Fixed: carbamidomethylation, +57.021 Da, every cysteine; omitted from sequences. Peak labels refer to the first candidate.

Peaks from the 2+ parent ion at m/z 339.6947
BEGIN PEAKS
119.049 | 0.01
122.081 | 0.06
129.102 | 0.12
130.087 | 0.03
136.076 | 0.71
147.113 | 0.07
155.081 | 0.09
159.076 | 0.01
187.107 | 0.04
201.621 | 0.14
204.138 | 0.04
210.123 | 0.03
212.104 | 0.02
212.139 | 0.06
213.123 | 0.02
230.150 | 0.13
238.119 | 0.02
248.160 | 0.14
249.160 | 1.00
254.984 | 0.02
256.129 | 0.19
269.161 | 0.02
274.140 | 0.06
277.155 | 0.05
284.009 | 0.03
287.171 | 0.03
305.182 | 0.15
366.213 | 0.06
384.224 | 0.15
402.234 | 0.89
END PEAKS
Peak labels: y1 147.113; y2 248.160; y3 305.182; y4 402.234; y4++ 201.621; b2 277.155; y1-H2O 129.102; y1-NH3 130.087; y2-H2O 230.150; y3-H2O 287.171; y4-H2O 384.224; a2 249.160; int. PG 155.081; int. GT 159.076; int. PGT-H2O 238.119; int. PGT 256.129; immonium Y 136.076
Rank 1: YIPGTK
Probability: 0.90
Modified residues: none | Protein: Cytochrome c (CYCS, P99999) | Order not shown by the fragments: Y1-I2

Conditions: The sample was obtained from Homo sapiens. enzyme=trypsin. The peptide ions were fragmented by HCD.